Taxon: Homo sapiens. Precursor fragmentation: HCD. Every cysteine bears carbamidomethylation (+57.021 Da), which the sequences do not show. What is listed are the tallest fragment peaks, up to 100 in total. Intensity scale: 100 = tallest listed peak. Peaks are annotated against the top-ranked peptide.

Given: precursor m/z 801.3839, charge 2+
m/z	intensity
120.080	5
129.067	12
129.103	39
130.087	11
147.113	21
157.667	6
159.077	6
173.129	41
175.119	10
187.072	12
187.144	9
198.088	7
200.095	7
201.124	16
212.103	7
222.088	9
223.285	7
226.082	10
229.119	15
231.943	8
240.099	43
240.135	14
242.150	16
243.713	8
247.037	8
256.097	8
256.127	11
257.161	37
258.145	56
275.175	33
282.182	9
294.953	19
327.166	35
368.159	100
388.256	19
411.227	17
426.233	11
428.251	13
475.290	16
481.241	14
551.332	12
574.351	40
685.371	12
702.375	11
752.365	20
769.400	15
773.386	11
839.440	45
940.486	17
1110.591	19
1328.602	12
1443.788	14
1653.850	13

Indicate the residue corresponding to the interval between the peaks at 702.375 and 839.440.
Between the peaks lies a gap of 137.065, matching histidine (H), for which the residue mass is 137.059.

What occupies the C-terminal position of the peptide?
Lysine (K).

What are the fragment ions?
y1 at 147.113 | y2 at 275.175 | y3 at 388.256 | y6 at 702.375 | y7 at 839.440 | y8 at 940.486 | y10 at 1110.591 | b2 at 187.072 | y1-H2O at 129.103 | y1-NH3 at 130.087 | y2-H2O at 257.161 | y2-NH3 at 258.145 | a2 at 159.077 | int AGL at 242.150

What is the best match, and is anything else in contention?
GESM[Oxidation]AGLTHQDALQK 99%

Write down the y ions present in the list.
y1, y2, y3, y6, y7, y8 and y10.

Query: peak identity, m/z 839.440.
What appears at m/z 839.440 is y7, namely the last 7 residues (HQDALQK), charge 1+.

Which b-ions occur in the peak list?
b2.